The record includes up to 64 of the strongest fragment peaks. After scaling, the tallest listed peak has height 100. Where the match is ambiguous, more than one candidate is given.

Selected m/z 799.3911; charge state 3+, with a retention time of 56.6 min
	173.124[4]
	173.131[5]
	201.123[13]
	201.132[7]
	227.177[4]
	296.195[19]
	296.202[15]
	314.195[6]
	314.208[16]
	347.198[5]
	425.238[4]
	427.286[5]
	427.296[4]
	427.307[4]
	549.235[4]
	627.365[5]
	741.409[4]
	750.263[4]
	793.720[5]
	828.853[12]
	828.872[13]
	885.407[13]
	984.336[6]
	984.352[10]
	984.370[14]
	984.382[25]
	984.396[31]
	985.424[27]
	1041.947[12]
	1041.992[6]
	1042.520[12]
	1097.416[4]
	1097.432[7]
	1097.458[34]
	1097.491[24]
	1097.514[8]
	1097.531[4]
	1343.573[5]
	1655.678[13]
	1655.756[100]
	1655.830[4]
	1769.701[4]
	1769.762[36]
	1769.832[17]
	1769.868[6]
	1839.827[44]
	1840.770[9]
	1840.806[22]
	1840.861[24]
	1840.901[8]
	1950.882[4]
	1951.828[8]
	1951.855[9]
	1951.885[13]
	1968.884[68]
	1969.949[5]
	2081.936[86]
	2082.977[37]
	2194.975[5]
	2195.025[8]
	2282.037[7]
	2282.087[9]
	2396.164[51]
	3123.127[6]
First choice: LSILEANPNTFVLPHHC(triox)DAEK
ID confidence: fairly high, 85%
Lower-ranked matches: other [very low, 15%]
Chemical formula: C104H162N28O35S
Theoretical neutral mass: 2395.1478 Da
Mass error: +1.5 ppm
Intensity explained: 44%
Backbone bonds with an ion: 10 of 20
Measured neutral mass: 2395.151 Da
Peak annotations: 173.131 -> a2; 201.123 -> b2; 296.195 -> b3-H2O; 314.208 -> b3; 347.198 -> y3; 427.296 -> b4; 549.235 -> y9^2; 627.365 -> b6; 741.409 -> b7; 750.263 -> y6; 793.720 -> p-NH3^3; 885.407 -> y15^2; 984.382 -> y8; 985.424 -> y17^2; 1041.992 -> y18^2; 1097.458 -> y9; 1655.756 -> y14; 1769.762 -> y15; 1840.806 -> y16; 1951.855 -> y17-H2O; 2082.977 -> y18; 2396.164 -> p

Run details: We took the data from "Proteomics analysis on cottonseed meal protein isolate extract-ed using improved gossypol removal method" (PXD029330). The biological source of the sample is Gossypium hirsutum. Conditions of this sample: material: cottonseed meal protein isolate; treatment: gossypol removal (phosphoric acid in ethanol). Digest: trypsin. Source instrument: TripleTOF 6600.